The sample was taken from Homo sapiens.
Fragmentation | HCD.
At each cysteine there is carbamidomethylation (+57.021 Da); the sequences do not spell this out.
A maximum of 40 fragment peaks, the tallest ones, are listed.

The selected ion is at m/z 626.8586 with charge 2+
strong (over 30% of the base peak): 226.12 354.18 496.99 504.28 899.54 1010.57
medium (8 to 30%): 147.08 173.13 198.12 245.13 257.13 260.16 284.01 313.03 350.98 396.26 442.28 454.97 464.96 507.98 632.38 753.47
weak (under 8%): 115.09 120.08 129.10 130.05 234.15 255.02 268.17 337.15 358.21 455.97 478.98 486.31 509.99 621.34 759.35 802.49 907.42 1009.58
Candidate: PQQPGLKPFLQ (confidence 99%)
Theoretical neutral mass: 1251.6976 Da; Mass error: +4.1 ppm; Matched intensity: 68%; Observed mass: 1251.703 Da
Assigned peaks: 899.54: y(8); 226.12: b(2); 354.18: b(3); 504.28: y(4); 1010.57: y(9)-NH3; 147.08: y(1); 198.12: a(2); 396.26: int(PGLK); 632.38: y(5); 260.16: y(2); 257.13: int(QQ); 245.13: int(PF); 486.31: int(LKPF); 358.21: int(PFL); 337.15: b(3)-NH3; 120.08: imm(F); 130.05: y(1)-NH3; 621.34: b(6); 268.17: int(PGL); 802.49: y(7)